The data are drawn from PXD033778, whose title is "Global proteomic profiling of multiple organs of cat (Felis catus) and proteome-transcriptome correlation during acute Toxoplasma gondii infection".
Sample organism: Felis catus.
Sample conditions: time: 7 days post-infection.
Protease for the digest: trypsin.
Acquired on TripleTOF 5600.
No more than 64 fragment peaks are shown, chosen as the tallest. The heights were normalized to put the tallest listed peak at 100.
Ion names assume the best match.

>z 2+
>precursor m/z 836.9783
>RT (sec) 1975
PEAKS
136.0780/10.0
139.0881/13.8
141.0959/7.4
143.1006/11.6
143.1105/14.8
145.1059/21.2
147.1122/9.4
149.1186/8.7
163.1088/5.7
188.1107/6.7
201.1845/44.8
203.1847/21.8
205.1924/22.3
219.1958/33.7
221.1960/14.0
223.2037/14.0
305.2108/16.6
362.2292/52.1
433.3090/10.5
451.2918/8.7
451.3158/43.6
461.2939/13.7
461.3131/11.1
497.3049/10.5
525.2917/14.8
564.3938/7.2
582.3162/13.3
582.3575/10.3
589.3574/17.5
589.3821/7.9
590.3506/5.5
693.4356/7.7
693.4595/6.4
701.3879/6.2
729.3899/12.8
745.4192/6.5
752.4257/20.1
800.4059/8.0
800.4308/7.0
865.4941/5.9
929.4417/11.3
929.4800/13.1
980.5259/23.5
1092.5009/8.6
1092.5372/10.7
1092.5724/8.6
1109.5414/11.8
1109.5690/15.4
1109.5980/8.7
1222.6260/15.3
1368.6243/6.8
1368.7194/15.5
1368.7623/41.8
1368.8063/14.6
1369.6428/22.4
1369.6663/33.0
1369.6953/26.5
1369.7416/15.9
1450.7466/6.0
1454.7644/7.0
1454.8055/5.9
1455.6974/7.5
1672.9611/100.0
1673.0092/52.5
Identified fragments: 136.08 [Y immonium]; 305.21 [tag ion]; 362.23 [b1]; 433.31 [a2]; 451.32 [y1]; 461.29 [b2]; 525.29 [y6++]; 564.39 [y2]; 693.44 [y3]; 752.43 [b4]; 1092.50 [b7-NH3]; 1109.54 [b7]; 1222.63 [b8]
Suggested sequence: (+304.21)-GVYQNNEIK(+304.21)
Confidence in the match: good, 90%
Modified residues: an iTRAQ 8-plex tag on the N-terminus and an iTRAQ 8-plex tag on K9 | Chemical formula: C60[13C]14H121N19[15N]2O22 | Monoisotopic mass: 1671.9405 Da | Error: +0.9 ppm | Intensity explained: 22% | Bonds covered: 7 of 8 | Protein match: Vitellogenin domain-containing protein (APOB, A0ABI7X5H2) | Measured neutral mass: 1671.942 Da